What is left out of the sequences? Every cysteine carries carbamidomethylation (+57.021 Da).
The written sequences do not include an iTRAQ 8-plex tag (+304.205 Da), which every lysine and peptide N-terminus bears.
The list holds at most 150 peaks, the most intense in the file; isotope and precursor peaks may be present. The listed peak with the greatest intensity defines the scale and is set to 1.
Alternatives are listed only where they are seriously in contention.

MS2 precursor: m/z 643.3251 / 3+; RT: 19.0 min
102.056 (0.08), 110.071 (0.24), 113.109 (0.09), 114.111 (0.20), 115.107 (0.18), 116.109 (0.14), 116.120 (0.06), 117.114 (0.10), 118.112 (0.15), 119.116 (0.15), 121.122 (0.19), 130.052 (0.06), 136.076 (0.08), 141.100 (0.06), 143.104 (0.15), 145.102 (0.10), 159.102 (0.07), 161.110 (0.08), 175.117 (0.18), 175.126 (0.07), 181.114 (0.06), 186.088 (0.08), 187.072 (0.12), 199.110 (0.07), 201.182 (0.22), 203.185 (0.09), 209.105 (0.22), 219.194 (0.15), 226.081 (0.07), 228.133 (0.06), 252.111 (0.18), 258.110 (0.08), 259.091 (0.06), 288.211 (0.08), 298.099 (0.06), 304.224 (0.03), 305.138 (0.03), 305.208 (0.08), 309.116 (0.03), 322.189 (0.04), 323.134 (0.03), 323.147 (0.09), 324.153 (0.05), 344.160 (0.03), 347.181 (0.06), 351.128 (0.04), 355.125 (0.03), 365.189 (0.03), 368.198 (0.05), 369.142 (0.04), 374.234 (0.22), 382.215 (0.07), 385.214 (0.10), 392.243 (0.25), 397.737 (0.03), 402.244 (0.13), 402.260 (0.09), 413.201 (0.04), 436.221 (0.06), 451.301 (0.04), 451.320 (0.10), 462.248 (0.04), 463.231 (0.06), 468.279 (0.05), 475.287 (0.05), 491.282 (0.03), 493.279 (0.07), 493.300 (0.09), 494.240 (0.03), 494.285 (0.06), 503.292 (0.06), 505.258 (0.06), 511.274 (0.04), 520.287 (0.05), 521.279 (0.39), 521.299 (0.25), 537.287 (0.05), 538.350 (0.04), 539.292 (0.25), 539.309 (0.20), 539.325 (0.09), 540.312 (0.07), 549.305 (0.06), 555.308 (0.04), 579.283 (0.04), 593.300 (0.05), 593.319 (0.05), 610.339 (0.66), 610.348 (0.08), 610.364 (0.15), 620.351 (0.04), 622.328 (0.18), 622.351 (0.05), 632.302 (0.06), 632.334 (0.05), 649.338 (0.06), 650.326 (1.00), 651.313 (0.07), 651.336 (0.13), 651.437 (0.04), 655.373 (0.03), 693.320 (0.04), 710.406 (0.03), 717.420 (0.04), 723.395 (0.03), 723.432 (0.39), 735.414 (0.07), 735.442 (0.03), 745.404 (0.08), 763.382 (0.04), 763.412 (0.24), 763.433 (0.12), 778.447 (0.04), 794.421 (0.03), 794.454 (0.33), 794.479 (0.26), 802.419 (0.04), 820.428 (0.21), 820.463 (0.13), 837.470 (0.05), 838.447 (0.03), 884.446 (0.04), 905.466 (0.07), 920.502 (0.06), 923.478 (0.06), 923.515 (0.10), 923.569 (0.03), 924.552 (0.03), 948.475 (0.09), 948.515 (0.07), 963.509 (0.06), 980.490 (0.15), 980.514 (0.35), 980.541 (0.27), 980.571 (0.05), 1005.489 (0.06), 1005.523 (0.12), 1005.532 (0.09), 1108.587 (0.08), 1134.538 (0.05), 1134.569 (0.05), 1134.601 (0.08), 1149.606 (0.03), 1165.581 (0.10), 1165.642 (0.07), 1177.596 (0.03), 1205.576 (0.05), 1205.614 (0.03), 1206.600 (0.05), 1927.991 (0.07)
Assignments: 175.117 is y1+ +R | 402.244 is y3+ +NL | 539.309 is y4+ +H | 610.339 is y5+ +A | 723.432 is y6+ +I | 794.454 is y7+ +A | 397.737 is y7++ | 923.515 is y8+ +E | 462.248 is y8++ | 980.514 is y9+ +G | 1108.587 is y10+ +Q | 1165.581 is y11+ +G | 392.243 is b1+ +S | 521.279 is b2+ +E | 650.326 is b3+ +E | 763.412 is b4+ +L | 820.428 is b5+ +G | 948.475 is b6+ +Q | 1005.523 is b7+ +G | 1134.569 is b8+ +E | 1205.576 is b9+ +A | 385.214 is y3-NH3+ | 593.319 is y5-NH3+ | 963.509 is y9-NH3+ | 745.404 is b4-H2O+ | 802.419 is b5-H2O+ | 493.300 is a2+ | 622.328 is a3+ | 735.414 is a4+ | 1177.596 is a9+ | 186.088 is internal GQ | 187.072 is internal GE | 228.133 is internal NL | 258.110 is internal GEA | 259.091 is internal EE | 322.189 is internal IAH | 323.147 is internal AHN | 365.189 is internal HNL | 102.056 is E immonium | 110.071 is H immonium | 113.109 is reporter ion | 114.111 is reporter ion | 115.107 is reporter ion | 116.109 is reporter ion | 116.120 is reporter ion | 117.114 is reporter ion | 118.112 is reporter ion | 119.116 is reporter ion | 121.122 is reporter ion | 540.312 is y4+ 13C
Assignment: SEELGQGEAIAHNLR
Probability correct: 99%
Next best: none in contention
PTMs: only the fixed ones
Formula: C74[13C]7H134N25[15N]O28
Calculated monoisotopic mass: 1927.0066 Da
Mass error: -27.5 ppm
Intensity explained: 52%
Bond coverage: 13 of 14
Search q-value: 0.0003
Neutral mass: 1926.953 Da
Stretches of unproven order: N13-L14

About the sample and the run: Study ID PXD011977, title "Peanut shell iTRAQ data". The biological material was derived from Arachis hypogaea. The sample: run type: fraction series; material: shell; extract: high-pH reversed-phase peptide fraction; itraq channels: mixed treatment conditions. Proteins were subjected to digestion with trypsin. Source instrument: TripleTOF 5600.